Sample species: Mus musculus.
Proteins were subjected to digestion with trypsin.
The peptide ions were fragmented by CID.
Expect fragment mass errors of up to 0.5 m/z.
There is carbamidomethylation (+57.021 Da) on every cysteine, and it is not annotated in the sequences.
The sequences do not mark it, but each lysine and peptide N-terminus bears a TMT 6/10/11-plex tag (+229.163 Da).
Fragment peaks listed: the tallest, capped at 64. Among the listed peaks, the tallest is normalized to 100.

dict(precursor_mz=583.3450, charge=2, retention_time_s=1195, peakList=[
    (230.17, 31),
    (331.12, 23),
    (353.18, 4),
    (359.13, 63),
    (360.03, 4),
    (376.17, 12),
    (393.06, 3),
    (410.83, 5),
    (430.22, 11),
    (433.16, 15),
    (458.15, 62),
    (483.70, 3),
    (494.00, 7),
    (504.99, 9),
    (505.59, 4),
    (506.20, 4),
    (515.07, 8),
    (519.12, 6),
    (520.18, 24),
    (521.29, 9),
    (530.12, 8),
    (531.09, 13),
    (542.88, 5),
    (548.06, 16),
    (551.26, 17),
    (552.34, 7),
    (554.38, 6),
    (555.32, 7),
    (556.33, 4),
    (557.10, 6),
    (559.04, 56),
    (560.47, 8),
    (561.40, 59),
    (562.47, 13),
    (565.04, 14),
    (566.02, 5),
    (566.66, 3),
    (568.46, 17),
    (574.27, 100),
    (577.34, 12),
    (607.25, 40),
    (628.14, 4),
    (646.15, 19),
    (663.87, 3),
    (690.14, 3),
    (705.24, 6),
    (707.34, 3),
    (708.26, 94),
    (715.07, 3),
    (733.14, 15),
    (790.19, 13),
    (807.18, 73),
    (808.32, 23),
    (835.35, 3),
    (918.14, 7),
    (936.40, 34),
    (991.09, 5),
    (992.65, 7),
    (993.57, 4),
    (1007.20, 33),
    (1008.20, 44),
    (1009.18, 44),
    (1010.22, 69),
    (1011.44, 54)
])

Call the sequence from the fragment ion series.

Neutral precursor mass: 1164.675 Da, from m/z 583.3450 at charge 2+.

y fragments, read from the C-terminus, starting with one water and one proton (19.018):
y1 376.17: +357.15 = K(+229.16)
y2 433.16: +56.99 = G
y3 520.18: +87.02 = S
y4 607.25: +87.07 = S
y5 708.26: +101.01 = T
y6 807.18: +98.92 = V
Gap between the last y ion and the whole peptide (MH+): 358.50 = E with the terminal +229.16

The b ladder begins at 1.007 (a proton) and is read from the N-terminus:
b1 359.13: +358.12 = E with the terminal +229.16
b2 458.15: +99.02 = V
b4 646.15: +188.00 = possibly G + M, or S + T
b5 733.14: +86.99 = S
b6 790.19: +57.05 = G
MH+ minus water minus the last b ion: 357.48 = K(+229.16)

The matched peptide is EVTSSGK, calculated mass 1164.676 Da.

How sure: very strong
Fragment assignments: 331.12 [a(1)] | 359.13 [b(1)] | 360.03 [b(1) iso1] | 376.17 [y(1)] | 430.22 [a(2)] | 433.16 [y(2)] | 458.15 [b(2)] | 520.18 [y(3)] | 521.29 [y(3) iso1] | 531.09 [a(3)] | 574.27 [prec-H2O^2] | 607.25 [y(4)] | 628.14 [b(4)-H2O] | 646.15 [b(4)] | 705.24 [a(5)] | 708.26 [y(5)] | 733.14 [b(5)] | 790.19 [b(6)] | 807.18 [y(6)] | 808.32 [y(6) iso1]